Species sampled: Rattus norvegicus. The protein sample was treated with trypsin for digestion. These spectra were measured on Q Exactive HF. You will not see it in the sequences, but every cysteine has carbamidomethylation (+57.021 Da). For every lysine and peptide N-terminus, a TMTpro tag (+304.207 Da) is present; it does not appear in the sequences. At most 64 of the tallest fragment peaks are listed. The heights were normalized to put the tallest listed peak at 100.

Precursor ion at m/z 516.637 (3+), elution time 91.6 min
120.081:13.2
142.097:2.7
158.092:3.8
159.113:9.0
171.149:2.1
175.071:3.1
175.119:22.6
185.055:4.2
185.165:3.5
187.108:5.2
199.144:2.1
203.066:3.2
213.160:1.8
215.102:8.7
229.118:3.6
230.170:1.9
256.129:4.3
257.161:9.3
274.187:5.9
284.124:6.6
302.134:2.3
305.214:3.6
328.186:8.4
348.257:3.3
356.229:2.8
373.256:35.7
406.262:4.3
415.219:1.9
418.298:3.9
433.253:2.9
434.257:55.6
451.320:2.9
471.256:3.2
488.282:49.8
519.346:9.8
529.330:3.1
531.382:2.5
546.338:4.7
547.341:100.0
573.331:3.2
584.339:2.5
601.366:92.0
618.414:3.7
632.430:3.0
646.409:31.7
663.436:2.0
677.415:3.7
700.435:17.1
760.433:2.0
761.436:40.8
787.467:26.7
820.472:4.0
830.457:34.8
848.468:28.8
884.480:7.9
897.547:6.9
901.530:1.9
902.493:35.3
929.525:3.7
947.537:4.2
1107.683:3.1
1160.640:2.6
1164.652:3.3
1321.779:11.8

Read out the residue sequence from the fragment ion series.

For the precursor at m/z 516.637 in charge state 3+, the neutral mass is 1546.889 Da.

y ions in order from the C-terminus, measured from water plus a proton (19.018):
y1 175.119: +156.101 = R
y2 274.187: +99.068 = V
y3 373.256: +99.069 = V
y4 488.282: +115.026 = D
y5 601.366: +113.084 = L/I
y6 700.435: +99.069 = V
y7 787.467: +87.032 = S
y8 902.493: +115.026 = D
How far from the last y ion to MH+? 645.40 = a gap, not read here

From the N-terminus, the b series, with one proton (1.007) as its origin:
b1 434.257: +433.250 = E with the terminal +304.21
b2 547.341: +113.084 = L/I
b3 646.409: +99.068 = V
b4 761.436: +115.027 = D
b5 848.468: +87.032 = S
b6 947.537: +99.069 = V

Assigned peptide ELVDSVLDVVR, theoretical mass 1546.889 Da. These steps cannot tell L from I.

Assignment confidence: 99%
What each peak is: y1 = 175.12, y2 = 274.19, y3 = 373.26, y4 = 488.28, y5 = 601.37, y6 = 700.44, y7 = 787.47, y8 = 902.49, b1 = 434.26, b2 = 547.34, b3 = 646.41, b4 = 761.44, b5 = 848.47, b6 = 947.54, y1-NH3 = 158.09, y2-NH3 = 257.16, y3-NH3 = 356.23, y4-NH3 = 471.26, y5-NH3 = 584.34, y8-H2O = 884.48, b2-H2O = 529.33, b5-H2O = 830.46, b6-H2O = 929.53, a1 = 406.26, a2 = 519.35, a3 = 618.41, a5 = 820.47, SV-CO internal = 159.11, VV-CO internal = 171.15, DS-CO internal = 175.07, DS-H2O internal = 185.06, LV-CO internal = 185.17, SV internal = 187.11, VV internal = 199.14, DS internal = 203.07, LV internal = 213.16, VD internal = 215.10, LD internal = 229.12, VDS-H2O internal = 284.12, VDS internal = 302.13, LVD internal = 328.19, LVDS internal = 415.22, whole tag = 305.21